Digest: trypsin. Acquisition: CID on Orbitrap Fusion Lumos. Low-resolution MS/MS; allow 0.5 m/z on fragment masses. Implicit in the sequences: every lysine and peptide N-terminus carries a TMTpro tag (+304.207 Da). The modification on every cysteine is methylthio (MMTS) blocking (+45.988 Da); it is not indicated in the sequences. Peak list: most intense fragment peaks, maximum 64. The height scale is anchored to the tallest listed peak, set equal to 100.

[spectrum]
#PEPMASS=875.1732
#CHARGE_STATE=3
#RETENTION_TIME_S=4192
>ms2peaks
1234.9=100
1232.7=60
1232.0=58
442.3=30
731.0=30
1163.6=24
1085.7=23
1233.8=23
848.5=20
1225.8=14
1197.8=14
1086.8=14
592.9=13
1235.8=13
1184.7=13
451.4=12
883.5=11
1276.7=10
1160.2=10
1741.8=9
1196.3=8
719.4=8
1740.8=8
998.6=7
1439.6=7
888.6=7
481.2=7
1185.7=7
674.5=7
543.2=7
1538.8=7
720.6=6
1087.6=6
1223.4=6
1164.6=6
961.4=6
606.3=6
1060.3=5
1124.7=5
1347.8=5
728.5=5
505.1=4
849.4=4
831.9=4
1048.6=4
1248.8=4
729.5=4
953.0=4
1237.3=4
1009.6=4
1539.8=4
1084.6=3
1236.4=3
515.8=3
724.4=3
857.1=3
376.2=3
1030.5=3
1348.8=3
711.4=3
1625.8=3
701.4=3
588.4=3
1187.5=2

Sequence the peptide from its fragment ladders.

The precursor's neutral mass is 2622.498 Da, given m/z 875.1732 and charge 3+.

y ladder, read from the C-terminal end, beginning with water plus a proton (19.018):
y1 451.4: +432.4 = K(+304.21)
y2 883.5: +432.1 = K(+304.21)
y3 998.6: +115.1 = D
y4 1085.7: +87.1 = S
y5 1184.7: +99.0 = V
y6 1347.8: +163.1 = Y
MH+ minus the last y ion: 1275.7 = a gap (residues unknown)

b ions: N-terminus first, starting mass one proton (1.007):
b1 376.2: +375.2 = A with the terminal +304.21
b2 505.1: +128.9 = E
b3 606.3: +101.2 = T
b4 719.4: +113.1 = L/I
b5 848.5: +129.1 = E
b6 961.4: +112.9 = L/I
b7 1048.6: +87.2 = S
b8 1163.6: +115.0 = D
b9 1276.7: +113.1 = L/I
b10 1439.6: +162.9 = Y
b11 1538.8: +99.2 = V
b12 1625.8: +87.0 = S
b13 1740.8: +115.0 = D
Gap from the last b ion to MH+ - H2O: 864.7 = possibly K(+304.21) + K(+304.21)

So the match is AETLELSDLYVSDKK, and its mass works out to 2622.494 Da. The masses do not tell L from I, so that choice is not read from the ladders.

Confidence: almost certain, 99%
What each peak is:
| m/z | ion |
|---|---|
| 376.2 | b1 |
| 442.3 | y2^2+ |
| 451.4 | y1 |
| 505.1 | b2 |
| 515.8 | b7-18^2+ |
| 588.4 | b3-18 |
| 592.9 | y5^2+ or y10^3+ |
| 606.3 | b3 |
| 674.5 | y6^2+ |
| 701.4 | b4-18 |
| 711.4 | b10-18^2+ |
| 719.4 | b4 |
| 731.0 | y7^2+ |
| 831.9 | y9^2+ |
| 848.5 | b5 |
| 849.4 | b5 isotope |
| 883.5 | y2 |
| 888.6 | y10^2+ |
| 953.0 | y11^2+ |
| 961.4 | b6 |
| 998.6 | y3 |
| 1009.6 | y12^2+ |
| 1048.6 | b7 |
| 1060.3 | y13^2+ |
| 1085.7 | y4 |
| 1086.8 | y4 isotope |
| 1124.7 | y14^2+ |
| 1163.6 | b8 |
| 1164.6 | b8 isotope |
| 1184.7 | y5 |
| 1185.7 | y5 isotope |
| 1276.7 | b9 |
| 1347.8 | y6 |
| 1348.8 | y6 isotope |
| 1439.6 | b10 |
| 1538.8 | b11 |
| 1539.8 | b11 isotope |
| 1625.8 | b12 |
| 1740.8 | b13 |
| 1741.8 | b13 isotope |